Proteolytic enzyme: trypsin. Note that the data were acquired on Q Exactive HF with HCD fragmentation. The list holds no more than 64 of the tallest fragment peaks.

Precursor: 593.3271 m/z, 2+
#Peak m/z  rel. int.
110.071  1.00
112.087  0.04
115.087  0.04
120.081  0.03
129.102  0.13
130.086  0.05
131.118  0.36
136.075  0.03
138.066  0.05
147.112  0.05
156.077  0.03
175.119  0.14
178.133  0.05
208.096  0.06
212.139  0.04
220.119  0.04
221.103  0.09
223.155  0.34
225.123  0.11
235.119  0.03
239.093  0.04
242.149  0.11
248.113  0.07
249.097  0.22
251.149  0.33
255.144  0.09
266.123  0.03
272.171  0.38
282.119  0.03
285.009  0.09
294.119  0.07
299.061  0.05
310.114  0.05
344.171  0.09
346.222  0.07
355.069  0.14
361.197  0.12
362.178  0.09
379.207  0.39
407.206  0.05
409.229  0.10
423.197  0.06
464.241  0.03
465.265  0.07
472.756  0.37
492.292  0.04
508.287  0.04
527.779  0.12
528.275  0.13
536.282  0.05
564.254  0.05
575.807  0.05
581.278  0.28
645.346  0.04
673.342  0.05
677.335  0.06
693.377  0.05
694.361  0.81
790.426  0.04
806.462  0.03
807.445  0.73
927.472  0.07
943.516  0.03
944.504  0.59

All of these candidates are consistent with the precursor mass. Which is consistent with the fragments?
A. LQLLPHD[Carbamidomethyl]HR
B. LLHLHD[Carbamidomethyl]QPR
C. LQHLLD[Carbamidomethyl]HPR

C
b and y ions that find a matching peak: 4 for A, 2 for B and 11 for C.

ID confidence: 85%
Peak annotations: imm. H at 110.071, imm. R-NH3 at 112.087, y1 at 175.119, HL-CO internal at 223.155, b2-NH3 at 225.123, HP internal at 235.119, b2 at 242.149, HL internal at 251.149, y2-NH3 at 255.144, QH internal at 266.123, y2 at 272.171, D[Carbamidomethyl]H-CO internal at 282.119, D[Carbamidomethyl]H internal at 310.114, b3-H2O at 361.197, b3-NH3 at 362.178, b3 at 379.207, y3 at 409.229, LD[Carbamidomethyl]H internal at 423.197, y7-NH3++ at 464.241, y7++ at 472.756, b4 at 492.292, y8-H2O++ at 527.779, y8-NH3++ at 528.275, HLLD[Carbamidomethyl] internal at 536.282, y4-NH3 at 564.254, y4 at 581.278, y5-NH3 at 677.335, y5 at 694.361, y6-NH3 at 790.426, y6 at 807.445, y7-NH3 at 927.472, y7 at 944.504